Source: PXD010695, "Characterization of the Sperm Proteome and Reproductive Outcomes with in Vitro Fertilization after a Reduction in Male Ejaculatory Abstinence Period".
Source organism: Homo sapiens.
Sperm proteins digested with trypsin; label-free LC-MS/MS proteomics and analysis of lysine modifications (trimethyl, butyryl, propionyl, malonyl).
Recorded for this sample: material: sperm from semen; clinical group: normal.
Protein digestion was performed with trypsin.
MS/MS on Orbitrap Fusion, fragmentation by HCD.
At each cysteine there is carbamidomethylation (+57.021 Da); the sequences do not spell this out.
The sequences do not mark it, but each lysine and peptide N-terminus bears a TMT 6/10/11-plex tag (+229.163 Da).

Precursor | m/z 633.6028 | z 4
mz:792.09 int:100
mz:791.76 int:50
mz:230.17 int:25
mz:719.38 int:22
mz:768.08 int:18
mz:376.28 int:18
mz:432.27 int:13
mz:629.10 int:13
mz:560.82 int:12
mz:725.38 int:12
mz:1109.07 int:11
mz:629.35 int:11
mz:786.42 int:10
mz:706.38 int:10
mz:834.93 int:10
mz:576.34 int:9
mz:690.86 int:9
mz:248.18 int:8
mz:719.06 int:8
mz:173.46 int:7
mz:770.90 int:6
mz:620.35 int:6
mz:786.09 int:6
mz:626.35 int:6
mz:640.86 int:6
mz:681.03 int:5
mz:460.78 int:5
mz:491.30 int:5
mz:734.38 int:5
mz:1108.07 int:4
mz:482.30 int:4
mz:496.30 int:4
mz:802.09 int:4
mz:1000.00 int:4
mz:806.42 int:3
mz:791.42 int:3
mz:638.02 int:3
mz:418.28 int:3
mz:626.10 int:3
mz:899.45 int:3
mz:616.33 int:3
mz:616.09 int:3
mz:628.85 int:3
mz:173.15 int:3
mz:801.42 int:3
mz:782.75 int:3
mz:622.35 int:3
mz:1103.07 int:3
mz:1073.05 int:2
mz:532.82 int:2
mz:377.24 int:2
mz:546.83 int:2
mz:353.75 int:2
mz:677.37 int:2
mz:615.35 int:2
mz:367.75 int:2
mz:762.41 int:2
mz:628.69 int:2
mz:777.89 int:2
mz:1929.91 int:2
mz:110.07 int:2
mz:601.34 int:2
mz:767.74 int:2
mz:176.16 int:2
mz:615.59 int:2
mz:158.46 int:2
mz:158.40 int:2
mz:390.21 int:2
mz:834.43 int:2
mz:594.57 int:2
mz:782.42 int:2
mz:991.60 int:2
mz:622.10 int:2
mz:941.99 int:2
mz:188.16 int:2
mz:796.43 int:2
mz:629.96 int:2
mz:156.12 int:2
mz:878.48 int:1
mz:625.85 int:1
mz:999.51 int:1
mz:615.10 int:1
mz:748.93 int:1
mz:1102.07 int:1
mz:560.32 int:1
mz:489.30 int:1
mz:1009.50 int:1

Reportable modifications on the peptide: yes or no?
No modifications to list.

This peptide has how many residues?
The peptide has 14 residues.

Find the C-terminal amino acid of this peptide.
It is lysine (K).

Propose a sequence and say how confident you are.
* FKEGAEMESSKEDK (prob. 99%)

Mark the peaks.
ion	m/z
whole tag	230.17
b2 2+	367.75
y1	376.28
b1	377.24
b3 2+	432.27
b4 2+	460.78
y4 2+	489.30
y2	491.30
b5 2+	496.30
y5 2+	532.82
b6 2+	560.82
y6 2+	576.34
y3	620.35
b7 2+	626.35
precursor-H2O 4+	629.10
precursor-NH3 4+	629.35
b11 3+	638.02
y7 2+	640.86
b12 3+	681.03
b8 2+	690.86
y8 2+	706.38
y13 3+	719.06
b13 3+	719.38
b9-H2O 2+	725.38
b9 2+	734.38
y9 2+	770.90
b10 2+	777.89
y10 2+	806.42
y11 2+	834.93
y12 2+	899.45
b5	991.60

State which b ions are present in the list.
b1, b2, b3, b4, b5, b6, b7, b8, b9, b10, b11, b12 and b13.

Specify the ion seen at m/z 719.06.
At m/z 719.06 the ion is y13 3+, which denotes the last 13 residues (KEGAEMESSKEDK), charge 3+.

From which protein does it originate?
Nucleotide exchange factor SIL1 (SIL1, Q9H173), residues 138 to 151.